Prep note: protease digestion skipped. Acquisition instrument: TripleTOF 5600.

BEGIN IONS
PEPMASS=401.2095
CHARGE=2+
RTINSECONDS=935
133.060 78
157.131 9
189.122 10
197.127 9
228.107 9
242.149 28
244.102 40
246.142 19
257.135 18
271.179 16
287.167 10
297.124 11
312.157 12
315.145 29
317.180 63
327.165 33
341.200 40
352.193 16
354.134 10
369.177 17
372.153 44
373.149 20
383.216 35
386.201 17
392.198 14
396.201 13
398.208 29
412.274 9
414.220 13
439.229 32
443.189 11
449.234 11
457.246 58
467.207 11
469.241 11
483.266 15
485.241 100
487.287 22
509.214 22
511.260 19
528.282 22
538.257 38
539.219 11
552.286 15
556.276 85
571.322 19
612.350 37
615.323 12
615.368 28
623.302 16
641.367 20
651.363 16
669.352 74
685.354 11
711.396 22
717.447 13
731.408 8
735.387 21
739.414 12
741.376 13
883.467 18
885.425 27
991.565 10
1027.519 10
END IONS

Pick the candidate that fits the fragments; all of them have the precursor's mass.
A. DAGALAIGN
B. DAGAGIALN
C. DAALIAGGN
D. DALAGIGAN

B

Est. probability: 99%
What each peak is: y1 at 133.06, AGI internal at 242.15, b3 at 244.10, y2 at 246.14, b4-H2O at 297.12, y3 at 317.18, b5-H2O at 354.13, b5 at 372.15, prec-H2O 2+ at 392.20, a6 at 457.25, b6-H2O at 467.21, b6 at 485.24, y5 at 487.29, a7 at 528.28, b7-H2O at 538.26, b7 at 556.28, y7 at 615.37, a8 at 641.37, b8-H2O at 651.36, b8 at 669.35